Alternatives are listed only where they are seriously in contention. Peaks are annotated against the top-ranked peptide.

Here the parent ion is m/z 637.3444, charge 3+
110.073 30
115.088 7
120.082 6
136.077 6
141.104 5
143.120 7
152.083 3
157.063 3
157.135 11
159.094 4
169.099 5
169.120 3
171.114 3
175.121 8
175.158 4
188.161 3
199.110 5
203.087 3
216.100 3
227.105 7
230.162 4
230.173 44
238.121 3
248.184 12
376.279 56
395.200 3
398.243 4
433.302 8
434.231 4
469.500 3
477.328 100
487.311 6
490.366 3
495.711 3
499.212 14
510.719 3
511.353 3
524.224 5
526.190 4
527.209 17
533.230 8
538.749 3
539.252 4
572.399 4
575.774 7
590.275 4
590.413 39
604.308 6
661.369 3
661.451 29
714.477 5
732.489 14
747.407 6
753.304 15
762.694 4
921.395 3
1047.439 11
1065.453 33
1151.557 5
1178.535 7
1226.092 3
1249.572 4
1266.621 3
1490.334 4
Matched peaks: 376.279: y1 +K[+229.1629], 477.328: y2 +T, 590.413: y3 +L, 661.451: y4 +A, 732.489: y5 +A, 527.209: b5, 753.304: b7 +PE, 921.395: b9 +PA, 1065.453: b11 +SG, 533.230: b11²⁺, 1178.535: b12 +L, 1249.572: b13 +A, 230.162: y2-H2O²⁺, 572.399: y3-H2O, 714.477: y5-H2O, 495.711: b10-H2O²⁺, 1047.439: b11-H2O, 524.224: b11-H2O²⁺, 499.212: a5, 141.104: internal PA-CO, 143.120: internal GL-CO, 169.099: internal PA, 171.114: internal GL, 199.110: internal PE-CO, 216.100: internal ASG, 227.105: internal PE, 539.252: internal PEPASG, 110.073: Imm-H, 230.173: whole tag
Leading candidate: SNMGHPEPASGLAALTK[+229.1629]
Posterior probability: 0.99
Modifications: a TMT 6/10/11-plex tag on K17; Elemental formula: C79[13C]4H137N22[15N]O26S; Calculated mass: 1908.9930 Da; Error: +9.6 ppm; Matched intensity: 75%; Backbone bonds with an ion: 9 of 16; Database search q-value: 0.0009; Protein match: Fatty acid synthase (Fasn, P19096); Precursor neutral mass: 1909.011 Da; Order not shown by the fragments: S1-H5, P6-E7, P8-A9, S10-G11

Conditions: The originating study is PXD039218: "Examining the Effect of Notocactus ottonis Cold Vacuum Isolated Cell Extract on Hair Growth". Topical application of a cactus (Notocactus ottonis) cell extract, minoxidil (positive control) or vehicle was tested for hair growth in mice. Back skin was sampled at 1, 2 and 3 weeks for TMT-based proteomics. Experimental condition: organism: Mus musculus; material: skin; treatment: vehicle (propylene glycol, ethanol, water); time: 1 week; fraction: 4. Enzyme used for proteolysis: trypsin. Peptides were fragmented with HCD and the spectra were recorded on Q Exactive.